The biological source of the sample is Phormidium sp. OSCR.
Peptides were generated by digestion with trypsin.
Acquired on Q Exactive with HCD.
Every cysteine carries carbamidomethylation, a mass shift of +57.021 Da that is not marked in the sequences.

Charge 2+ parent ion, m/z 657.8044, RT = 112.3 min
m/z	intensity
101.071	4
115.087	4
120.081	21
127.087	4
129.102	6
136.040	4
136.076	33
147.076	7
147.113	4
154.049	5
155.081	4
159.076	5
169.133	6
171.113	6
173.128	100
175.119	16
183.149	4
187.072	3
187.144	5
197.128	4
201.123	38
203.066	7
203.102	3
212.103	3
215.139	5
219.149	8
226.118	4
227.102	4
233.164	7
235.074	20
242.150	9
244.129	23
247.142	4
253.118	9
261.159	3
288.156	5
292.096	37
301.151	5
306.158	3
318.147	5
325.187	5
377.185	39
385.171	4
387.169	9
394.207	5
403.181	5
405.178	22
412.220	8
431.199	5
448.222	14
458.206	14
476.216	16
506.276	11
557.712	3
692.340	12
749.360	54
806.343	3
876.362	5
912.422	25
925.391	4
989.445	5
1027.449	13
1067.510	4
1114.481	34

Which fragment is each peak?
  175.119 y1 +R
  306.158 y2 +M
  506.276 y4 +SL
  692.340 y6 +GE
  749.360 y7 +G
  912.422 y8 +Y
  1027.449 y9 +D
  1114.481 y10 +S
  201.123 b2 +SL
  288.156 b3 +S
  403.181 b4 +D
  385.171 b4-H2O
  173.128 a2
  159.076 int(GE-CO)
  187.072 int(GE)
  203.066 int(SD)
  136.076 imm(Y)

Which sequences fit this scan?
SLSDYGGESLMR
Assignment confidence: 99%

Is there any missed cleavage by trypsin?
No.

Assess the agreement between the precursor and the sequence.
The m/z calculates to 657.8034, so the error is +1.6 ppm.